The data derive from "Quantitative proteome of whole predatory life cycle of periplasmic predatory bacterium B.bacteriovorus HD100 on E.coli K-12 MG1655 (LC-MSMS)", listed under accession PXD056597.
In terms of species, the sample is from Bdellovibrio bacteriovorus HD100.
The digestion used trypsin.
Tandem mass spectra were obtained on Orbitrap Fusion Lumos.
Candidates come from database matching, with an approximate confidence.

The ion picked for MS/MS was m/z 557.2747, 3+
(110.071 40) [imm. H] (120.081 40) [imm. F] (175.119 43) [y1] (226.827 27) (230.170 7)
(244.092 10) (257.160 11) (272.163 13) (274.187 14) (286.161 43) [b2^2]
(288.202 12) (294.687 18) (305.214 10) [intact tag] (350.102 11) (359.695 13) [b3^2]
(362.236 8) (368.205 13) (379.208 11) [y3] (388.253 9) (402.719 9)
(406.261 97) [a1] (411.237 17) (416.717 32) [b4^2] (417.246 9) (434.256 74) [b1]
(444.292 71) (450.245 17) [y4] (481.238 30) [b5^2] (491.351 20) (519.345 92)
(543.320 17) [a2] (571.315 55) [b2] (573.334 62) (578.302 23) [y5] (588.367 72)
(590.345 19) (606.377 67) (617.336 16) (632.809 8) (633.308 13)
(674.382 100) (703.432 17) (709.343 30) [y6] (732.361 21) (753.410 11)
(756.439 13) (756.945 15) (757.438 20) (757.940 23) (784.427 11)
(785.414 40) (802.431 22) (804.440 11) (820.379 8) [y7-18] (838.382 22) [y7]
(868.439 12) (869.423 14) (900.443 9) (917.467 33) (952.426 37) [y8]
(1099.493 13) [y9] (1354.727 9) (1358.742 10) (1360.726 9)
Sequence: [TMTpro]-EHFNEMQAGFR
Confidence in the match: very high, 99%
Formula: C67[13C]7H109N19[15N]2O21S | Mass error: +1.2 ppm | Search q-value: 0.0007 | Taxon: Bdellovibrio bacteriovorus | Precursor neutral mass: 1668.802 Da | Stretches of unproven order: G9-F10
Apparently also in the isolation window: [TMTpro]-TISM[Oxidation]DQTEGLVR [z=3] - y2 274.187, y4 444.292, b2 519.345, y5 573.334, b3 606.377, y6 674.382, b4 753.410, b5 868.439, y8 917.467